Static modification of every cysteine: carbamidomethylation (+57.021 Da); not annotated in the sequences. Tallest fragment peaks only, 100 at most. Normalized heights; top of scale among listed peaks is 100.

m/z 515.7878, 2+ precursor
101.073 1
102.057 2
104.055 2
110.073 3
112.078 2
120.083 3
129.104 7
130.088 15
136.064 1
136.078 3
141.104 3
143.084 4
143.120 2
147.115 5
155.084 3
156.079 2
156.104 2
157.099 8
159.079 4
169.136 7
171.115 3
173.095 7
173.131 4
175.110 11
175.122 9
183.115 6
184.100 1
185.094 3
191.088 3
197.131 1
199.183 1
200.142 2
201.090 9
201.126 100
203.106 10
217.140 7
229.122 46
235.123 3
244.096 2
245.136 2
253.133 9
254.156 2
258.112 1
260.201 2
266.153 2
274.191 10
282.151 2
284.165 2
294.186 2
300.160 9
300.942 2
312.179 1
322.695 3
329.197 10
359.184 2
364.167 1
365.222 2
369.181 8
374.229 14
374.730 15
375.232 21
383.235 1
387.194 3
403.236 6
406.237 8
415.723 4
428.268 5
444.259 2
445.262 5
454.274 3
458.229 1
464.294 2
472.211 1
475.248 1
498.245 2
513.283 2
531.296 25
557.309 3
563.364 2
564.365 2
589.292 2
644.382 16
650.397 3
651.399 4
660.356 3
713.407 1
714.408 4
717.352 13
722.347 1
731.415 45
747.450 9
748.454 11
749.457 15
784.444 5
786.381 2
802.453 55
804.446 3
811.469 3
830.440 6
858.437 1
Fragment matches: y1+ +R (175.122), y2+ +V (274.191), y3+ +E (403.236), y4+ +Q (531.296), y4++ (266.153), y5+ +I (644.382), y5++ (322.695), y6+ +S (731.415), y7+ +A (802.453), b2+ +DL (229.122), b3+ +A (300.160), b4+ +S (387.194), y4-H2O+ (513.283), y6-H2O+ (713.407), y7-H2O+ (784.444), b3-H2O+ (282.151), b4-H2O+ (369.181), a2+ (201.126), int(AS) (159.079), int(QE) (258.112), int(SIQE) (458.229), imm. Q (101.073), imm. E (102.057)
Proposed peptide: DLASIQEVR
Posterior probability: 99%
Formula: C43H75N13O16
Theoretical neutral mass: 1029.5455 Da
Backbone bonds with an ion: 7 of 8
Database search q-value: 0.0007
Measured neutral mass: 1029.561 Da
Order not shown by the fragments: D1-L2

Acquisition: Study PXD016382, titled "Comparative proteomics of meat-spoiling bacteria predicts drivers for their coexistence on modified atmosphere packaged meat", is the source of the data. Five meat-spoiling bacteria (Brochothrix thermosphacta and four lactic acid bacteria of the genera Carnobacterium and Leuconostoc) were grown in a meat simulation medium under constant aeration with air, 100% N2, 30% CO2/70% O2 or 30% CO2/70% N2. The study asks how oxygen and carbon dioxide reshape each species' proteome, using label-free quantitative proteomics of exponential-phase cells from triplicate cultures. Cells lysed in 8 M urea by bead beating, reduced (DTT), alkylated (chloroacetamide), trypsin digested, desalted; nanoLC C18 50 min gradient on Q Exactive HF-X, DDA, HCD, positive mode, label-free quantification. Conditions of this sample: material: bacterial cells; medium: meat simulation medium; time: exponential growth phase. Cleaved with trypsin. Tandem mass spectra were obtained on Q Exactive HF-X by means of HCD fragmentation.